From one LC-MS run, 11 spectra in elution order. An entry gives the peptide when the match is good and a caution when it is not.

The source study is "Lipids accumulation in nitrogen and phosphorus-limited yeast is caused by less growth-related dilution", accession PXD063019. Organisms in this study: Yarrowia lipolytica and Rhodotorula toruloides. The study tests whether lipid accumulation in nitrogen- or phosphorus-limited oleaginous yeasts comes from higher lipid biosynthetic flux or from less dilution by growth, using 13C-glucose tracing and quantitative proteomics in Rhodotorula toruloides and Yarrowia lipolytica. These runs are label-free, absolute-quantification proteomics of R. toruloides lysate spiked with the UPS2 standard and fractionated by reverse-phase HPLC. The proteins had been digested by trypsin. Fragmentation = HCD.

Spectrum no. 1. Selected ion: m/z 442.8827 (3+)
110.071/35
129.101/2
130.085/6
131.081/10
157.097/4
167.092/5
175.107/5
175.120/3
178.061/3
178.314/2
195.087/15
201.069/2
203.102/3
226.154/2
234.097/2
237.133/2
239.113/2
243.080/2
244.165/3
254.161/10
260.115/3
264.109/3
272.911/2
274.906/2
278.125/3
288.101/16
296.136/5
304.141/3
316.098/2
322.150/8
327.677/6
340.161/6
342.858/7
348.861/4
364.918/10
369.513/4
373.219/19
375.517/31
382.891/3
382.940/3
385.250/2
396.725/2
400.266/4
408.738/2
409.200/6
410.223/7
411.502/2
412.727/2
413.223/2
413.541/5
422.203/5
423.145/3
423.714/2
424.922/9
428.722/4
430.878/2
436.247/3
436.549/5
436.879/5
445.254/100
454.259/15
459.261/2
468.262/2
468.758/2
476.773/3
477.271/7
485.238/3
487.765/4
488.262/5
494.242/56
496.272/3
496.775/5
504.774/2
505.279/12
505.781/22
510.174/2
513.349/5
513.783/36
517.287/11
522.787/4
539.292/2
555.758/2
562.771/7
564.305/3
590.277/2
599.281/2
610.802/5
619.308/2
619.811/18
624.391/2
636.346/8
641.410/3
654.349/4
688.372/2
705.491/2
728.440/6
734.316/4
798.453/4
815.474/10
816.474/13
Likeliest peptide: SC[Nethylmaleimide]GHSSQLRPK at M+2 [90%]
Formula: C54H89N19O18S
Fragment matches:
110.071  immonium H
129.101  y1-H2O
130.085  y1-NH3
226.154  y2-H2O
244.165  y2
288.101  a2
316.098  b2
400.266  y3
436.549  prec-NH3(3+)
468.262  y8-NH3(2+)
476.773  y8(2+)
477.271  y8(2+) iso1
496.272  y9-H2O(2+)
496.775  y9-H2O(2+) iso1
505.279  y9(2+)
505.781  y9(2+) iso1
510.174  b4
513.349  y4
610.802  y10-NH3(2+)
619.308  y10(2+)
619.811  y10(2+) iso1
624.391  y5-NH3
641.410  y5
728.440  y6
798.453  y7-NH3
815.474  y7
816.474  y7 iso1

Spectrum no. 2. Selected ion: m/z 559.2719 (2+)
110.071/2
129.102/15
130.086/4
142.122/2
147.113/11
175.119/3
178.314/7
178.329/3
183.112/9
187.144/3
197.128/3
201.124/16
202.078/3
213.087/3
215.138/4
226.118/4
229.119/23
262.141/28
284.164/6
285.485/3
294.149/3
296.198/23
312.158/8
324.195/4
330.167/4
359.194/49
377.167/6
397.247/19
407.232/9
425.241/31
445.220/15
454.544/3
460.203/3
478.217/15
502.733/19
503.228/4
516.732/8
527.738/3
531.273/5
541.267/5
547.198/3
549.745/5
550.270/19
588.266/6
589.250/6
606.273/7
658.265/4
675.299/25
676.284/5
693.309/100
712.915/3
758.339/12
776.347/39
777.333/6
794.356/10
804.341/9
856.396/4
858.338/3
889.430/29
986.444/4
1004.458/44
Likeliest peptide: LDIT[Dehydrated]SQTDDK [85%]
Formula: C46H76N12O20
Precursor mass error: -0.6 ppm
Fragment matches:
129.102  y1-H2O
130.086  y1-NH3
147.113  y1
197.128  int(IT[Dehydrated])
201.124  a2
229.119  b2
262.141  y2
284.164  int(IT[Dehydrated]S)
312.158  int(DIT[Dehydrated])
324.195  b3-H2O
377.167  y3
397.247  a4
407.232  b4-H2O
425.241  b4
445.220  y8(2+)
460.203  y4-H2O
478.217  y4
502.733  y9(2+)
550.270  prec-H2O(2+)
588.266  y5-H2O
589.250  y5-NH3
606.273  y5
675.299  y6-H2O
676.284  y6-NH3
693.309  y6
758.339  y7-H2O
776.347  y7
889.430  y8
986.444  y9-H2O
1004.458  y9

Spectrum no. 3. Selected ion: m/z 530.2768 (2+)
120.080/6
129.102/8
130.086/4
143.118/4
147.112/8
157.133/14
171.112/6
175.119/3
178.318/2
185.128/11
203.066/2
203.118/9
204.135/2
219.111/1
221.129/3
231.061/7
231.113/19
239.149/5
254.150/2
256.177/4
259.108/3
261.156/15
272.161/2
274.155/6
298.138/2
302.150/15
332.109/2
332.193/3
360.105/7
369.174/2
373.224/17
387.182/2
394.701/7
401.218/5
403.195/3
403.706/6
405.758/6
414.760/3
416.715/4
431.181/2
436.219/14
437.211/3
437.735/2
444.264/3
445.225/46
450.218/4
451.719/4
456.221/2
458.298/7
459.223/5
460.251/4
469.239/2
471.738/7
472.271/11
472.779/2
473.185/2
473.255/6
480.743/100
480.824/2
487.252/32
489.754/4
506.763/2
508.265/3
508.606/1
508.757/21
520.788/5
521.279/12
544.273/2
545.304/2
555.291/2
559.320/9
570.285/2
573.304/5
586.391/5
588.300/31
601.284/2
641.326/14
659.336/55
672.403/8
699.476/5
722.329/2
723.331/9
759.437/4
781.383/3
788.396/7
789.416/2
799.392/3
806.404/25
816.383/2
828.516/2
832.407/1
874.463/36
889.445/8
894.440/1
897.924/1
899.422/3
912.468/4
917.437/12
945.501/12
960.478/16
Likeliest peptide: VAT[Dehydrated]FATPEGGK [85%]
Formula: C48H74N12O15
Precursor mass error: -0.6 ppm
Fragment matches:
120.080  immonium F
129.102  y1-H2O
130.086  y1-NH3
143.118  a2
147.112  y1
171.112  b2
203.118  int(T[Dehydrated]F-CO)
204.135  y2
219.111  int(FA)
231.113  int(T[Dehydrated]F)
254.150  b3
261.156  y3
302.150  int(AT[Dehydrated]F)
373.224  a4
394.701  y8-H2O(2+)
401.218  b4
403.195  int(T[Dehydrated]FAT)
403.706  y8(2+)
436.219  y9-H2O(2+)
445.225  y9(2+)
469.239  y5-H2O
471.738  y10-H2O(2+)
480.743  y10(2+)
487.252  y5
555.291  b6-H2O
570.285  y6-H2O
573.304  b6
588.300  y6
641.326  y7-H2O
659.336  y7
781.383  b8-H2O
788.396  y8-H2O
799.392  b8
806.404  y8
889.445  y9
960.478  y10

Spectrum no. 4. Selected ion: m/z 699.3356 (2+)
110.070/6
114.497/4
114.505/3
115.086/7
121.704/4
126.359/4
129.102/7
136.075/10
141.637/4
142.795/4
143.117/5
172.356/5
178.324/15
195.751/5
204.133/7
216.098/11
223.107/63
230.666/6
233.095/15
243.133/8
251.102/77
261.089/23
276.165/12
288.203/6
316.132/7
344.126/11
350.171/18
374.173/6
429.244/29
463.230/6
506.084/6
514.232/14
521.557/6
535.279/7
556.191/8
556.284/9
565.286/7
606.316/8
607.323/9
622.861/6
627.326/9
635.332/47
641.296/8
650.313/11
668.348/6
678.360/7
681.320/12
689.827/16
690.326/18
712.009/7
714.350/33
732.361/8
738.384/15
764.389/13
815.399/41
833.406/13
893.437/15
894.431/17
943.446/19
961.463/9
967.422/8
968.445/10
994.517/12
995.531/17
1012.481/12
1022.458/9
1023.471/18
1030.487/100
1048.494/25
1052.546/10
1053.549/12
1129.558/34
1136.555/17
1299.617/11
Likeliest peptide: MELEESAAASTTR at M+2 [80%]
Fragment matches:
233.095  a2
261.089  b2
276.165  y2
374.173  b3
535.279  y5
606.316  y6
607.323  y6 iso1
764.389  y8
893.437  y9
1022.458  y10

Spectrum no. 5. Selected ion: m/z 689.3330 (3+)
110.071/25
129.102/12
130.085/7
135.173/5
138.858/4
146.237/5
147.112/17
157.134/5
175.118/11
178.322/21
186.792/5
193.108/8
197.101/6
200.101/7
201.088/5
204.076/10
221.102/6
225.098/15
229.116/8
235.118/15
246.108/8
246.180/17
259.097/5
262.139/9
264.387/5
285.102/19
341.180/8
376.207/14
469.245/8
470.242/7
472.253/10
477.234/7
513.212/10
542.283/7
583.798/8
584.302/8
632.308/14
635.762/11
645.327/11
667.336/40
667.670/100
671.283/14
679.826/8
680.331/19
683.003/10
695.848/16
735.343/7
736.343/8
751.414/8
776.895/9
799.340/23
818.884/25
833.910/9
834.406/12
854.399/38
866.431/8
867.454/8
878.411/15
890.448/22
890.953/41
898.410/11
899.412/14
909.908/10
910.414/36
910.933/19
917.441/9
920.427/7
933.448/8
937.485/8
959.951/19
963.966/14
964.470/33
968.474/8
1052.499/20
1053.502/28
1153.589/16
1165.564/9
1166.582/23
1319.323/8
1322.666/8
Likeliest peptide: HM[Oxidation]IDTGAGVIDADYRGEVK at M+3 [80%] or H[Oxidation]MIDTGAGVIDADYRGEVK at M+3 [20%]
The doubt is over which residue is modified.
Fragment matches under the best match:
110.071  immonium H
129.102  y1-H2O
130.085  y1-NH3
147.112  y1
221.102  b2-CH4SO
246.180  y2
285.102  b2
376.207  y6(2+)
469.245  y8(2+)
513.212  b4
671.283  b6
735.343  b8-CH4SO
736.343  b8-CH4SO iso1
751.414  y6
799.340  b8
834.406  b9-CH4SO
866.431  y7
898.410  b9
899.412  b9 iso1
937.485  y8
1052.499  y9
1053.502  y9 iso1

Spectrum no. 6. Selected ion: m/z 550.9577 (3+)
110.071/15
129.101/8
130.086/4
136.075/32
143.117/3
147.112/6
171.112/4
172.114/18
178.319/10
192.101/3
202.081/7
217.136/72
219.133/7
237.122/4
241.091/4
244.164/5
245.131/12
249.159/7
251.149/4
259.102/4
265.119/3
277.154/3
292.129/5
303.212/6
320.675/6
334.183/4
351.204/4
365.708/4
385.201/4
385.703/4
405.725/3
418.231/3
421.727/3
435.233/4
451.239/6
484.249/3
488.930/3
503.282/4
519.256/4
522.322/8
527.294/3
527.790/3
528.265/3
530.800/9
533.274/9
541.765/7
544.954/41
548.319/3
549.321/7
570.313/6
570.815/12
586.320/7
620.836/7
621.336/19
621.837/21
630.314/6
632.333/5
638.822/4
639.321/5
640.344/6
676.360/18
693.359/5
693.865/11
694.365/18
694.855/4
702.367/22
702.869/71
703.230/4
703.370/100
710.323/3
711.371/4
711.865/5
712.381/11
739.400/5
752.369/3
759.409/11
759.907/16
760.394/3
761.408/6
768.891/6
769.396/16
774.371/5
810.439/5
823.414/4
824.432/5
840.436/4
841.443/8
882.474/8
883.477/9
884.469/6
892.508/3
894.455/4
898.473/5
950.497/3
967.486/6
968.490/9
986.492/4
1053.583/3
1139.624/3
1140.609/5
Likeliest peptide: MIYTSGIIHDVDRK at M+3 [99%]
Formula: C72H118N20O22S
Fragment matches:
110.071  immonium H
129.101  y1-H2O
130.086  y1-NH3
136.075  immonium Y
147.112  y1
217.136  a2
245.131  b2
303.212  y2
385.201  y6(2+)
385.703  y6(2+) iso1
570.313  y10(2+)
570.815  y10(2+) iso1
620.836  y11(2+)
621.336  y11(2+) iso1
621.837  y11(2+) iso2
632.333  y5
693.359  y12-H2O(2+)
693.865  y12-NH3(2+)
694.365  y12-NH3(2+) iso1
702.367  y12(2+)
702.869  y12(2+) iso1
703.370  y12(2+) iso2
752.369  y6-NH3
769.396  y6
824.432  prec(2+)
882.474  y7
883.477  y7 iso1
1139.624  y10

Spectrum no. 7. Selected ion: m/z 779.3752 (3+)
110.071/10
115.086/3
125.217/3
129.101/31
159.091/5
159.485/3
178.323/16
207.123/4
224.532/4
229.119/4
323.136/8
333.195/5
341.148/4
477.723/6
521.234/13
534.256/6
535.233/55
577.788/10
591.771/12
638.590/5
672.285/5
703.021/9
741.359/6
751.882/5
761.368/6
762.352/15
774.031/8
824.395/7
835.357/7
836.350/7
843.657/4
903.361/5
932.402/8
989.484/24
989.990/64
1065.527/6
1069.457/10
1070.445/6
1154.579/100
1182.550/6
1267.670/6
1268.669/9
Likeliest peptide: DDKPESYPHIPLNRPGTAEEA [90%]
Formula: C101H154N28O36
Precursor mass error: -1.8 ppm
Fragment matches:
110.071  immonium H
341.148  b3-H2O
535.233  b9(2+)
577.788  y11(2+)
591.771  b10(2+)
672.285  b6
835.357  b7
932.402  b8
989.484  y18(2+)
1069.457  b9
1154.579  y11
1182.550  b10
1267.670  y12
1268.669  y12 iso1

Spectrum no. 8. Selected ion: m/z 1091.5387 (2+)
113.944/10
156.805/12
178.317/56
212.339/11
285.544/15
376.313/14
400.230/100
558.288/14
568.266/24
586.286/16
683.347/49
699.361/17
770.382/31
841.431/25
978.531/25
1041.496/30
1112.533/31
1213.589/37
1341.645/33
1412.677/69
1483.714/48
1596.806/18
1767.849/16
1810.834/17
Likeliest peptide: SLADQALAAQTAAEASPADPQR [99%]
Formula: C90H148N28O35
Precursor mass error: -1.5 ppm
Fragment matches:
400.230  y3
558.288  a6
568.266  b6-H2O
586.286  b6
683.347  y6
699.361  b7
770.382  y7
841.431  b9
1041.496  y10
1112.533  y11
1213.589  y12
1341.645  b14
1412.677  b15
1483.714  y15
1596.806  b17

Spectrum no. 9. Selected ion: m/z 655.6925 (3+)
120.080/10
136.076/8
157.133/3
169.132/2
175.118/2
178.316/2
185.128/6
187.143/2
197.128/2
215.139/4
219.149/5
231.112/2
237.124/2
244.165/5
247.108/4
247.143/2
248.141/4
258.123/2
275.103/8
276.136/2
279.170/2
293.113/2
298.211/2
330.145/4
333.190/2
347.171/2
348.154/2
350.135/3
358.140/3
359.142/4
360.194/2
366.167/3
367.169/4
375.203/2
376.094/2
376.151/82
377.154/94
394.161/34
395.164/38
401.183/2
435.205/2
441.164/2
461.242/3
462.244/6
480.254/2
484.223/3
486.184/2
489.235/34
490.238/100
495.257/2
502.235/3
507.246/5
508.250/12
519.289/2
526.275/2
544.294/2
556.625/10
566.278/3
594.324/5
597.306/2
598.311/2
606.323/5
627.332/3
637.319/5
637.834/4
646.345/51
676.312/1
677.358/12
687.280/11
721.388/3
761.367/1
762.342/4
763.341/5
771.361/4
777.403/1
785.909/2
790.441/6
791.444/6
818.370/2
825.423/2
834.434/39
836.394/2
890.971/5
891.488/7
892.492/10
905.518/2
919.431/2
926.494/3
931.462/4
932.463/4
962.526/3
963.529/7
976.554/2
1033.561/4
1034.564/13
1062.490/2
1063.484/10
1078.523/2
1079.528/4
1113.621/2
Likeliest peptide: LALPEAEQHALLLGTSSSK [75%]
Fragment matches:
157.133  a2
185.128  b2
298.211  b3
495.257  b9(2+)
556.625  y16(3+)
566.278  y6
677.358  y13-NH3(2+)
721.388  y14(2+)
777.403  y15-NH3(2+)
785.909  y15(2+)
825.423  y16-H2O(2+)
834.434  y16(2+)
890.971  y17(2+)
905.518  y9
926.494  y18(2+)
976.554  y10
1113.621  y11

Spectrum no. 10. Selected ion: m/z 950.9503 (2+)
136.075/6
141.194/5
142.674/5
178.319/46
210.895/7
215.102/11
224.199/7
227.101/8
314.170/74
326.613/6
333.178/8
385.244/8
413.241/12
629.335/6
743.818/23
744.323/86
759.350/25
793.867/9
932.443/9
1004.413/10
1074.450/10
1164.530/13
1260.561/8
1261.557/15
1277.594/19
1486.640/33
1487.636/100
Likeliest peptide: VDVVPEWADEPVDDEGK at M+2 [85%]
Formula: C83H123N19O32
Fragment matches:
215.102  b2
314.170  b3
333.178  y3
385.244  a4
413.241  b4
743.818  y13(2+)
744.323  y13(2+) iso1
759.350  y7
1074.450  y10
1260.561  y11
1261.557  y11 iso1
1486.640  y13
1487.636  y13 iso1

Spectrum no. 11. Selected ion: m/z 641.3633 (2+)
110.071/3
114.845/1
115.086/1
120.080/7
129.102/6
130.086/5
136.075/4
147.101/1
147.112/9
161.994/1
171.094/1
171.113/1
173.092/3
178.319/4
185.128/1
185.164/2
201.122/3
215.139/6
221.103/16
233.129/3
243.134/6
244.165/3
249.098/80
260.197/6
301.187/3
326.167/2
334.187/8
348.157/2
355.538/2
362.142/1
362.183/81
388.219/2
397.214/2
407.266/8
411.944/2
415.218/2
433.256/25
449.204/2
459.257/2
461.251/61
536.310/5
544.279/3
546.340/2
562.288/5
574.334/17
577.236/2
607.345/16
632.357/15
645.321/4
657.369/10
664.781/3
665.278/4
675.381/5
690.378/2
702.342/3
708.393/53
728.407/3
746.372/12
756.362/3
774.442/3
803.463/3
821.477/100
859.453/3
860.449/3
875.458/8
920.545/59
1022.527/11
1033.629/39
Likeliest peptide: [Glu->pyro-Glu]-EHLVLTAEFLK [75%]
Fragment matches:
110.071  immonium H
120.080  immonium F
129.102  y1-H2O
130.086  y1-NH3
147.112  y1
173.092  int(TA)
215.139  int(LT)
221.103  a2
249.098  b2
260.197  y2
334.187  a3
348.157  int(AEF)
362.183  b3
407.266  y3
415.218  int(LTAE)
433.256  a4
449.204  int(TAEF)
461.251  b4
536.310  y4
546.340  a5
574.334  b5
607.345  y5
632.357  prec-H2O(2+)
657.369  b6-H2O
675.381  b6
690.378  y6-H2O
708.393  y6
728.407  b7-H2O
803.463  y7-H2O
821.477  y7
875.458  b8
920.545  y8
1022.527  b9
1033.629  y9